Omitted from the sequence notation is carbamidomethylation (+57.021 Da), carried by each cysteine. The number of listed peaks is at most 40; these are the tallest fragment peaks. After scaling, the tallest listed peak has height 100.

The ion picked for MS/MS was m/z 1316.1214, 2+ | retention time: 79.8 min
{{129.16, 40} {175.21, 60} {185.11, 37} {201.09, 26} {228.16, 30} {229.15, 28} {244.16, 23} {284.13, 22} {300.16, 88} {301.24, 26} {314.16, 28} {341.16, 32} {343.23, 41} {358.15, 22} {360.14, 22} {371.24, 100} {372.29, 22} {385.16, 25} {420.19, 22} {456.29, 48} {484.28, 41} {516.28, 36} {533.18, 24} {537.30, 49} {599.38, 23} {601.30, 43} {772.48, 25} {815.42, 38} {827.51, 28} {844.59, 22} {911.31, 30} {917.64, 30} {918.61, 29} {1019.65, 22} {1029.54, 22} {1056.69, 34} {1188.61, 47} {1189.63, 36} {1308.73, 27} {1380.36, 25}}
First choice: ALDALDTDVPVYLENTAGGDHAM[Oxidation]AR
Reliability: 90%
Modified residues: oxidation on M23; Calculated monoisotopic mass: 2630.2282 Da; Intensity explained: 41%; Cleavages seen: 8 of 24; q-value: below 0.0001; Protein: Endonuclease IV (MSMEG_1383, A0QS81); Taxon: Mycolicibacterium smegmatis; Order not shown by the fragments: A1-L2, T7-D8, V9-D20, H21-A24
Peak labels:
- 175.21: y1+
- 185.11: b2+
- 228.16: y2-H2O+
- 300.16: b3+
- 343.23: a4+
- 371.24: b4+
- 372.29: b4+ iso1
- 456.29: a5+
- 484.28: b5+
- 599.38: b6+
- 601.30: y5+
- 815.42: b8+

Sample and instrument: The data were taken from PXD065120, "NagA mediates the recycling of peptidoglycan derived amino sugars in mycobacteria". The sample was sourced from Mycolicibacterium smegmatis. The peptides come from proteins digested with trypsin. Recorded on Orbitrap Fusion. MS2 resolution: low (0.5 m/z tolerance).